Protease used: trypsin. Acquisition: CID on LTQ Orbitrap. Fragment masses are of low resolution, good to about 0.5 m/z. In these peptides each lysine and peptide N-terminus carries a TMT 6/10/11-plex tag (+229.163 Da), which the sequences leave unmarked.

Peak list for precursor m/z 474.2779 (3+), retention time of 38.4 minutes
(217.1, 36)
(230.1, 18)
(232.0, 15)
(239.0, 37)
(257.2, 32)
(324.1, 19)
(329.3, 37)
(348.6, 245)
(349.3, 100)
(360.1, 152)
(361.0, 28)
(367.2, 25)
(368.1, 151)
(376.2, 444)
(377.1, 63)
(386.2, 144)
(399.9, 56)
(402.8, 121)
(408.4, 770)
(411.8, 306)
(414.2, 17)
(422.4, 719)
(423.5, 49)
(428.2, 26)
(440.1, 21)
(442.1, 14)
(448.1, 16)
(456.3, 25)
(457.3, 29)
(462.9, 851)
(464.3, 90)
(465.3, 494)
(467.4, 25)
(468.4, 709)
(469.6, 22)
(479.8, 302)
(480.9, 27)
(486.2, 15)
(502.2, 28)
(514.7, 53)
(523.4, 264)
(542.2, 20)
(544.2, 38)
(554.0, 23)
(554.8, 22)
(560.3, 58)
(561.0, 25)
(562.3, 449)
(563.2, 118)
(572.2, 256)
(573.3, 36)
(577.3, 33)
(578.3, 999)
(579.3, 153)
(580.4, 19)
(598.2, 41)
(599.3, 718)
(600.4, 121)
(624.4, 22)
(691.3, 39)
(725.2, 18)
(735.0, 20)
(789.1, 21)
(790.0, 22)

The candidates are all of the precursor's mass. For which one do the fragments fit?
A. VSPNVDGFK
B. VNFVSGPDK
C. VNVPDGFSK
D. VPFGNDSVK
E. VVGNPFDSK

E, peptide VVGNPFDSK. A count of matched b and y ions gives 5 for A, 2 for B, 6 for C, 4 for D and 10 for E.

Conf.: 0.99
Interpreted peaks: 376.2 [y1+], 578.3 [y3+], 411.8 [y5++], 329.3 [b1+], 428.2 [b2+], 599.3 [b4+], 348.6 [b5++], 422.4 [b6++], 479.8 [b7++], 523.4 [b8++], 560.3 [y3-H2O+], 402.8 [y5-H2O++], 457.3 [a3+], 468.4 [precursor-H2O+++], 377.1 [y1+ isotope], 579.3 [y3+ isotope], 600.4 [b4+ isotope]